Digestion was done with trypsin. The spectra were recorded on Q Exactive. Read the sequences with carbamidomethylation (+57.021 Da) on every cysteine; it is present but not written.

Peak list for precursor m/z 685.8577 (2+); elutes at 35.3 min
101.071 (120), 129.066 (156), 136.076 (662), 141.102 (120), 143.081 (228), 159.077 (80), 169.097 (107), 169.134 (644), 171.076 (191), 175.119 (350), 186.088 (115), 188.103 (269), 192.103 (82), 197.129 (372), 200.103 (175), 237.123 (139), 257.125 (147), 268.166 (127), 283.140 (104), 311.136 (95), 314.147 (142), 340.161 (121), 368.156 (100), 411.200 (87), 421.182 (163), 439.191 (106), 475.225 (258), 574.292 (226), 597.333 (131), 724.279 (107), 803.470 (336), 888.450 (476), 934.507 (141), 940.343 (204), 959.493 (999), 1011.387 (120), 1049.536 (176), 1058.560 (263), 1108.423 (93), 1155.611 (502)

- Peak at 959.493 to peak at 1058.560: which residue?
  For a gap of 99.067, the match is valine (V), with residue mass 99.068.

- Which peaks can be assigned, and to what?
  175.119 is y1 +R, 475.225 is y4 +GQD, 574.292 is y5 +V, 888.450 is y8 +SNL, 959.493 is y9 +A, 1058.560 is y10 +V, 1155.611 is y11 +P, 188.103 is a2, 268.166 is internal PVA, 101.071 is imm(Q)

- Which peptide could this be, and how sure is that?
  NTPVASNLVGQDR
Confidence: 99%
Likely co-fragmented peptide: YTPASEGMDMDR/2 at m/z 686.78, with 421.182 is y3, 724.279 is y6, 940.343 is y8, 1011.387 is y9